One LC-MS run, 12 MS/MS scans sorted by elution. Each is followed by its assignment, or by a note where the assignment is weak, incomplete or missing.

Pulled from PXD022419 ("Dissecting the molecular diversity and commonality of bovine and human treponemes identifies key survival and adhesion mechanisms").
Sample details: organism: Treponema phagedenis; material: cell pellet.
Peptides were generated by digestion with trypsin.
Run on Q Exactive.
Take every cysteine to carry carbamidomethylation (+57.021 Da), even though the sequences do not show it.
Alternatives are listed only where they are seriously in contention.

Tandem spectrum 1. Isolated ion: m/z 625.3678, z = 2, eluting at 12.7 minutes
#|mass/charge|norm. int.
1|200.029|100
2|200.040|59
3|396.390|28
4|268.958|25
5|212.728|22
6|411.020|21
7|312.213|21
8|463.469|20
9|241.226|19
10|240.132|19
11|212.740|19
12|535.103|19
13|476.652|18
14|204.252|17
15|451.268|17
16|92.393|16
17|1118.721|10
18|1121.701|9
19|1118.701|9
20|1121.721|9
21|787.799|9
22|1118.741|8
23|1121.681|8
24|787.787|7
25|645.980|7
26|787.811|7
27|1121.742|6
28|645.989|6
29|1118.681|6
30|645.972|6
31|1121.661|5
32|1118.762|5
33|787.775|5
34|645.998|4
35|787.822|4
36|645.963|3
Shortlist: unknown

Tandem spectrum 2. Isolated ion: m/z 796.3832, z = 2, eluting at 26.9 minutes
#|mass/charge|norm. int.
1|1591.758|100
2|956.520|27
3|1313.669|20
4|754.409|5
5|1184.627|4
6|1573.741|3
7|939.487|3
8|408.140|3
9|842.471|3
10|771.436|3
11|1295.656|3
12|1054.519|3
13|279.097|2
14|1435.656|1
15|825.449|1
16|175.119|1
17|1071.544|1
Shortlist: {"[Acetyl]-SDYLDPNNEELLK": "60%", "other": "40%"}
Fragment annotation: 1591.758 [precursor+]; 956.520 [y8+]; 1184.627 [y10+]; 939.487 [y8-NH3+]; 408.140 [b3+]; 1054.519 [y9-NH3+]; 1071.544 [y9+]

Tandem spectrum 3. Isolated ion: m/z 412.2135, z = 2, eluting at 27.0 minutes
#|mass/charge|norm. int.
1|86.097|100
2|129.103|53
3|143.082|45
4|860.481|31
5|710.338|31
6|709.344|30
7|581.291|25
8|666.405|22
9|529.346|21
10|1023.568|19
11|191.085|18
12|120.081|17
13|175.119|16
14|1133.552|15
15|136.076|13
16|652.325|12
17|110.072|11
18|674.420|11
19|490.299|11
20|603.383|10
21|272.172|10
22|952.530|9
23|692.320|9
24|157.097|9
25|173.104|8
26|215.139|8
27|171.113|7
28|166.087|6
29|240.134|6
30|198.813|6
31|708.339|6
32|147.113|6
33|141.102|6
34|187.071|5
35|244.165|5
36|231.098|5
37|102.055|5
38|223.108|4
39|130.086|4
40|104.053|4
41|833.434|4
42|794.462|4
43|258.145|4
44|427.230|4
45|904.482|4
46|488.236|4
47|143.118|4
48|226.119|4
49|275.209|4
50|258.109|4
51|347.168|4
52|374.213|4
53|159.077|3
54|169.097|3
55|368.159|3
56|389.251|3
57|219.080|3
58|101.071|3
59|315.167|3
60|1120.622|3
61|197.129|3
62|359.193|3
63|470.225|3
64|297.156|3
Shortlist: {"IEKTEGF": "65%", "other": "35%"}
Fragment annotation: 86.097 [imm(L/I)]; 710.338 [y6+]; 581.291 [y5+]; 120.081 [imm(F)]; 692.320 [y6-H2O+]; 215.139 [a2+]; 166.087 [y1+]; 102.055 [imm(E)]; 223.108 [y2+]; 488.236 [internal-EKTE]; 359.193 [internal-EKT]
Probable co-eluting peptide: IPAGTQHGALIR, 3+, precursor 411.91. Ions: 175.119 [y1+]; 529.346 [y5+]; 666.405 [y6+]; 794.462 [y7+]; 952.530 [y9+]; 1023.568 [y10+]; 1120.622 [y11+]

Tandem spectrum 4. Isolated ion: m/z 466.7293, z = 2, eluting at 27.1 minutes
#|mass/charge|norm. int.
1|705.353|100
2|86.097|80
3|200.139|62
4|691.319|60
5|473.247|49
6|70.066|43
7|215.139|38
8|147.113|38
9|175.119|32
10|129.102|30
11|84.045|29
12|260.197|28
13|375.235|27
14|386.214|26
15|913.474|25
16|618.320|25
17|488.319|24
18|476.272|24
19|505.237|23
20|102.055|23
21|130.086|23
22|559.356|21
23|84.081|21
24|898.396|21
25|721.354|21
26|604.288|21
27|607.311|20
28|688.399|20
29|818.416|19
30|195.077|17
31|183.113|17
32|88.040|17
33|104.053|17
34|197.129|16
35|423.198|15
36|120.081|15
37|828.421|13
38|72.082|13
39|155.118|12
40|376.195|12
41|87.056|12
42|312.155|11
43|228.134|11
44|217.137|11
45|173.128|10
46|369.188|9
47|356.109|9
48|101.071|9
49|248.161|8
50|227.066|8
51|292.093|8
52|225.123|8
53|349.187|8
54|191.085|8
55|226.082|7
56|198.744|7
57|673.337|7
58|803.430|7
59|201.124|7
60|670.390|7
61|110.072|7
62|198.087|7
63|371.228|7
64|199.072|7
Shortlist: {"NPNMSELK": "98%"}
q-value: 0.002
Fragment annotation: 86.097 [imm(L/I)]; 70.066 [imm(P)]; 147.113 [y1+]; 129.102 [y1-H2O+]; 84.045 [imm(E-H2O)]; 260.197 [y2+]; 476.272 [y4+]; 102.055 [imm(E)]; 130.086 [y1-NH3+]; 84.081 [imm(K-NH3)]; 721.354 [y6+]; 607.311 [y5+]; 195.077 [b2-NH3+]; 104.053 [imm(M)]; 87.056 [a1+]; 371.228 [y3-H2O+]
Probable co-eluting peptide: NLSIENSR, 2+, precursor 466.74. Ions: 175.119 [y1+]; 228.134 [b2+]; 376.195 [y3+]; 505.237 [y4+]; 618.320 [y5+]; 705.353 [y6+]

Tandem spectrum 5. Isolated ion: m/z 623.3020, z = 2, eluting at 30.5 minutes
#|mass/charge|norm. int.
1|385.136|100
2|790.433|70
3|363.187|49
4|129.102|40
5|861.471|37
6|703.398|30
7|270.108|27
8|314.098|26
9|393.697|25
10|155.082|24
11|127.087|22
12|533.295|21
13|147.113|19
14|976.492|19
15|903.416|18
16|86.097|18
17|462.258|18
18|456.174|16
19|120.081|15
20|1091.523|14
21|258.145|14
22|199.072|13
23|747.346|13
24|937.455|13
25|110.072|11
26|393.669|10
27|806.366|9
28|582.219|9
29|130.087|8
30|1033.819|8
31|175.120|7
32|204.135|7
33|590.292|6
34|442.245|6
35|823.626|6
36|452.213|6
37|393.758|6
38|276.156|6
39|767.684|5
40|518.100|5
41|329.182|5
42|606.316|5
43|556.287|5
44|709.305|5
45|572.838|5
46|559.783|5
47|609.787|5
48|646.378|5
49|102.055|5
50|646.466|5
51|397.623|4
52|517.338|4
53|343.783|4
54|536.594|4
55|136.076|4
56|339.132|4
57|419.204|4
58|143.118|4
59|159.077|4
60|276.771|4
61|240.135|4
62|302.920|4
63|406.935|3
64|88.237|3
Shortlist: no confident match

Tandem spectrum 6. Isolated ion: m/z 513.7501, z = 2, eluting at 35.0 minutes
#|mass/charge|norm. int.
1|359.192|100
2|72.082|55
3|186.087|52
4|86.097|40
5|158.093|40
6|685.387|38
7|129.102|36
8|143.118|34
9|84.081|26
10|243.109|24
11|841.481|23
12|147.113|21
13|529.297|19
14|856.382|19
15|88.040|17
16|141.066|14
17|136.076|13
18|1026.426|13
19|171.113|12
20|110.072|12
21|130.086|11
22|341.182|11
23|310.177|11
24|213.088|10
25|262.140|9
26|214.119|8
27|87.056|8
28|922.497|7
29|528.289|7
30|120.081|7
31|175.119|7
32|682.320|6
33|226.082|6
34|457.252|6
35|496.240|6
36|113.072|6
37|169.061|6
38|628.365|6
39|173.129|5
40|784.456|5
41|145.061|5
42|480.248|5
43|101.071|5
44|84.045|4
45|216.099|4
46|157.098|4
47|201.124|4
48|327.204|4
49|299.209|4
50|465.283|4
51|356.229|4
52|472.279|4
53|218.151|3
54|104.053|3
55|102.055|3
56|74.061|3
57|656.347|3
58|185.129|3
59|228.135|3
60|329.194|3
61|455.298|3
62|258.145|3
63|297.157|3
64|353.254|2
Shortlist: {"AVSSWGEYK": "85%", "other": "15%"}
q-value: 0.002
Fragment annotation: 72.082 [imm(V)]; 129.102 [y1-H2O+]; 143.118 [a2+]; 84.081 [imm(K-NH3)]; 147.113 [y1+]; 856.382 [y7+]; 136.076 [imm(Y)]; 171.113 [b2+]; 130.086 [y1-NH3+]; 310.177 [y2+]; 682.320 [y5+]; 496.240 [y4+]; 84.045 [imm(E-H2O)]; 102.055 [imm(E)]; 258.145 [b3+]
Probable co-eluting peptide: NAGVGVGLPDK, 2+, precursor 513.78. Ions: 186.087 [b2+]; 243.109 [b3+]; 262.140 [y2+]; 359.192 [y3+]; 472.279 [y4+]; 529.297 [y5+]; 628.365 [y6+]; 685.387 [y7+]; 784.456 [y8+]; 841.481 [y9+]

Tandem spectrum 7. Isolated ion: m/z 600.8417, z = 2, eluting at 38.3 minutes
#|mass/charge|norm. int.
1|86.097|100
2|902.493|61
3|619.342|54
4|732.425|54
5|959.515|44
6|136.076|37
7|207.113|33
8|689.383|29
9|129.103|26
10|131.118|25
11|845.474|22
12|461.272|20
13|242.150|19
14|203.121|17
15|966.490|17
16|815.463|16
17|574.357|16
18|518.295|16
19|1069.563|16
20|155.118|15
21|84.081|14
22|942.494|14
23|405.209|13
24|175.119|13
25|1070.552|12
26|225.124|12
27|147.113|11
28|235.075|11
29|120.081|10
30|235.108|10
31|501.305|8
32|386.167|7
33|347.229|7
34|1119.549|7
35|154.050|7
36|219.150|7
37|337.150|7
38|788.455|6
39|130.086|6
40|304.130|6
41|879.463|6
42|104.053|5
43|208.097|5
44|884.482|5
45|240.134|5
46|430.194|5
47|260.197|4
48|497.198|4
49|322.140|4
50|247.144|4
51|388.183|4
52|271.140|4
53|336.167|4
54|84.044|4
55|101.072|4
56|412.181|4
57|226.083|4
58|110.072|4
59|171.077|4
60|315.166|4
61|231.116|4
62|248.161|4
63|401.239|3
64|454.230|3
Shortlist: unidentified
Part of the spectrum fits: IQNGVDINSIK, 2+, precursor 600.83. Ions: 147.113 [y1+]; 242.150 [b2+]; 260.197 [y2+]; 347.229 [y3+]; 461.272 [y4+]; 574.357 [y5+]; 689.383 [y6+]; 788.455 [y7+]; 845.474 [y8+]; 959.515 [y9+]

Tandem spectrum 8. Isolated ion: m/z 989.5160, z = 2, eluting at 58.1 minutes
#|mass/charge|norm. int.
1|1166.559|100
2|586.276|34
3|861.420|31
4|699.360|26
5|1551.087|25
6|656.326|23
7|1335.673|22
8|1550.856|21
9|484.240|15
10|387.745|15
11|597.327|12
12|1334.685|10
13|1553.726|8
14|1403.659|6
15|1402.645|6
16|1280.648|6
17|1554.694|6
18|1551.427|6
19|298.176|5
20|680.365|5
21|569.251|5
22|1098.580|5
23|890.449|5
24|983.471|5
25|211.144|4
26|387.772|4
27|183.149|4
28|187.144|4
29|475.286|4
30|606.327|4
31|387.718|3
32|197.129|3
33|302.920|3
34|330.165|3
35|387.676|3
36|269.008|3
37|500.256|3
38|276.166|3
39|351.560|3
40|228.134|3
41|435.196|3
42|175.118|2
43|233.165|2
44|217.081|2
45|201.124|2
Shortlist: no reliable match

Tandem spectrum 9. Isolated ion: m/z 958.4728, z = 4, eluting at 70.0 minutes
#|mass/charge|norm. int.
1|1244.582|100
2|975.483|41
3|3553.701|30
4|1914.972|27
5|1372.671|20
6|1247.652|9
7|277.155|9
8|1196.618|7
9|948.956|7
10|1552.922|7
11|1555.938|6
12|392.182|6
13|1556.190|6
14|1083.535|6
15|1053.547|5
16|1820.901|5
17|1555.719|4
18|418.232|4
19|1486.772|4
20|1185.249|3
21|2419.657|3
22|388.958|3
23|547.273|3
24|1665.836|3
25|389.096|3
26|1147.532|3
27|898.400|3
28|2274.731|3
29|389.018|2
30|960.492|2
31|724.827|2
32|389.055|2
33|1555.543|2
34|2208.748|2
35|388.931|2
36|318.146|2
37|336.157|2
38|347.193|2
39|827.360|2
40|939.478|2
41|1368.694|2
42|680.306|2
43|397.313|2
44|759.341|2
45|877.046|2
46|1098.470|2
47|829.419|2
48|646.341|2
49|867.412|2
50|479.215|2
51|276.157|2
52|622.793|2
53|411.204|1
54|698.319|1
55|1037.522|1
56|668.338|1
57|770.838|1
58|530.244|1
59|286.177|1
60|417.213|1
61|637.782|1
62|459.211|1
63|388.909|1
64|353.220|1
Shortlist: unassigned
Part of the spectrum fits: YLDSSEGDDISKETALSVVYTALKPGDPMTVEAAEK, 4+, precursor 958.22. Ions: 276.157 [y2+]; 277.155 [b2+]; 347.193 [y3+]; 392.182 [b3+]; 418.232 [y4+]; 479.215 [b4+]; 547.273 [y5+]; 646.341 [y6+]; 975.483 [y9+]; 1147.532 [y11+]; 1244.582 [y12+]; 1372.671 [y13+]; 1820.901 [y17+]; 3553.701 [y34+]

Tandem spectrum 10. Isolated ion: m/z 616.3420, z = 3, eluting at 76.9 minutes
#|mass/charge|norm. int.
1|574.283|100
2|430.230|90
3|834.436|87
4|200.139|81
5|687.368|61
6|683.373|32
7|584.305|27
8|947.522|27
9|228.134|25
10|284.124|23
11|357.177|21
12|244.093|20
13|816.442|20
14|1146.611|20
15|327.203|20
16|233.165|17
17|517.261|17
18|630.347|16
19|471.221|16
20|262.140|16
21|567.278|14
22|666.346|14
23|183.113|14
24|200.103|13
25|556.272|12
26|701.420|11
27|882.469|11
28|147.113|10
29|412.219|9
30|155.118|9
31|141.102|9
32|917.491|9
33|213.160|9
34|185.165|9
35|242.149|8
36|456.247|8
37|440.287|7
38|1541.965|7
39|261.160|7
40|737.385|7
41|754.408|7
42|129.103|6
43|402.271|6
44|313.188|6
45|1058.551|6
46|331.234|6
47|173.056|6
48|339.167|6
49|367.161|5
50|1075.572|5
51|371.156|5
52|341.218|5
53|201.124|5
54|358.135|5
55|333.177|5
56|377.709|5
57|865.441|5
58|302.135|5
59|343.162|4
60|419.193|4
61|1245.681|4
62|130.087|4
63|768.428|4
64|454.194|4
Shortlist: none found
Part of the spectrum fits: NIVIVGFDATDDAIAAIK, 3+, precursor 616.01. Ions: 147.113 [y1+]; 228.134 [b2+]; 327.203 [b3+]; 331.234 [y3+]; 402.271 [y4+]; 440.287 [b4+]; 701.420 [y7+]; 816.442 [y8+]; 917.491 [y9+]

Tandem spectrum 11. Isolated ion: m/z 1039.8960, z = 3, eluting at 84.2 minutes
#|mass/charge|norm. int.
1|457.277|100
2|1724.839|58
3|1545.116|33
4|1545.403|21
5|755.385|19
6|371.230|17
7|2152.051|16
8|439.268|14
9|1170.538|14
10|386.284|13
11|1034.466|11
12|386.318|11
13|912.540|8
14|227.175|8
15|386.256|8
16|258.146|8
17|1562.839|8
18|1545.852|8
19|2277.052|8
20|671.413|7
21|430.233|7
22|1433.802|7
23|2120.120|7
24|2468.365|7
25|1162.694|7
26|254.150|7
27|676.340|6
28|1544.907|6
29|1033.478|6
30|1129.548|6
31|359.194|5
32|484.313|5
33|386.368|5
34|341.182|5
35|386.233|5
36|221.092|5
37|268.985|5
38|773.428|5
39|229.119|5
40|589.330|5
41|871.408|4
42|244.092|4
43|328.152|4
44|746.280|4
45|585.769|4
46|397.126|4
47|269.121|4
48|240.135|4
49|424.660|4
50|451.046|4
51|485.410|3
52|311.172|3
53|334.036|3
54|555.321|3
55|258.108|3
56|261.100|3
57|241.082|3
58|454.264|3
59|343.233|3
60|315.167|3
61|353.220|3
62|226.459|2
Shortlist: {"ILSGITAENLETALEEGDVHLLQTIPGVGK": "90%"}
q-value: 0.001
Fragment annotation: 457.277 [y5+]; 1724.839 [b17-NH3+]; 371.230 [b4+]; 912.540 [y9+]; 227.175 [b2+]; 258.146 [internal-LSG]; 1562.839 [y15+]; 1545.852 [y15-NH3+]; 671.413 [y7+]; 1433.802 [y14+]; 1162.694 [y11+]; 254.150 [internal-PGV]; 359.194 [internal-SGIT]; 484.313 [b5+]; 773.428 [y15-NH3++]; 244.092 [internal-EN]; 240.135 [internal-LSG-H2O]; 311.172 [internal-PGVG]; 343.233 [a4+]; 353.220 [b4-H2O+]

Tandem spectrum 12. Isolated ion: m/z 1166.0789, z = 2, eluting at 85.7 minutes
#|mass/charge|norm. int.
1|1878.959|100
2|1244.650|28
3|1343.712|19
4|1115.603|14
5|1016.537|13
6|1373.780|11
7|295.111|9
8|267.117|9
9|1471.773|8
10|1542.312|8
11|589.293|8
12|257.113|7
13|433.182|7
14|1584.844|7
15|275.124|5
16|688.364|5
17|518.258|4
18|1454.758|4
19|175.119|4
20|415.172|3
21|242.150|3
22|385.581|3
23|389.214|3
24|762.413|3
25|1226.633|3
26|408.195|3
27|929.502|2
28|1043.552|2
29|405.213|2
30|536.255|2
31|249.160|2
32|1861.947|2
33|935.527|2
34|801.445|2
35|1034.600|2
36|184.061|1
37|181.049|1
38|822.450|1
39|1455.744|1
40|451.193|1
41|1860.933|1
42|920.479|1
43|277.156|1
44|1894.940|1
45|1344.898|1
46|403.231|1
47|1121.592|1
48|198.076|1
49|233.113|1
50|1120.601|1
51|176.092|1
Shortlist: no confident match